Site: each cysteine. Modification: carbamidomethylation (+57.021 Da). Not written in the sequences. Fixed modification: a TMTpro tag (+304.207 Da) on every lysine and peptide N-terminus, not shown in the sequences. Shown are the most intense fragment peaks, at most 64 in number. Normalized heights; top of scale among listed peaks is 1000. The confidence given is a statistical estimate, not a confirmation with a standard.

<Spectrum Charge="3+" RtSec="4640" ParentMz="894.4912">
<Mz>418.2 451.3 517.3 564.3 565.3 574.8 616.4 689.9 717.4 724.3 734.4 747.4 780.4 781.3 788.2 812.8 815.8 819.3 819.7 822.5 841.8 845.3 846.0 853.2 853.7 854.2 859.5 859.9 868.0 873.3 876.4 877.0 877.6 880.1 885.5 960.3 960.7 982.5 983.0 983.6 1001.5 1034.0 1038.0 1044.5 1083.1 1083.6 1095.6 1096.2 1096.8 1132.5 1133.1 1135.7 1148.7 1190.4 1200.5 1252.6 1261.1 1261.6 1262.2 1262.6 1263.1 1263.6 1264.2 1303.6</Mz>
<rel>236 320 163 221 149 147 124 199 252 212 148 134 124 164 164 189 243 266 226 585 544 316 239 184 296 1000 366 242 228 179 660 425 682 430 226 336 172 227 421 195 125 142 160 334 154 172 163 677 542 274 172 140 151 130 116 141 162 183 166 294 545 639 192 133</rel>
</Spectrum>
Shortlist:
#1 IVVTPDDGSDETPFPISKR (0.99)
Modifications: only the fixed ones | Calculated mass: 2680.4569 Da | Precursor error: -1.9 ppm | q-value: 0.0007 | Protein: DNA-directed RNA polymerase subunit beta' (rpoC, A0A291QEE4) | Location: 1059-1077 | Organism: Streptomyces formicae | Measured neutral mass: 2680.452 Da | Stretches of unproven order: P5-D6, G8-S9, E11-T12, P13-S17, K18-R19
Interpreted peaks:
418.2 → b1
517.3 → b2
616.4 → b3
689.9 → y9²⁺
717.4 → b4
747.4 → y10²⁺
819.3 → y12²⁺
877.0 → y13²⁺
983.0 → y15²⁺
1034.0 → y16²⁺
1038.0 → b17²⁺
1044.5 → b7
1083.1 → y17²⁺
1132.5 → y18²⁺
1148.7 → y7
1303.6 → b10

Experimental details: The sample comes from Streptomyces formicae. Conditions of this sample: material: whole-cell biomass; medium: SFM agar; time: 5 days growth. Proteolysis was carried out with trypsin. Tandem mass spectra were obtained on Orbitrap Eclipse by means of CID fragmentation. MS2 resolution: low (0.5 m/z tolerance).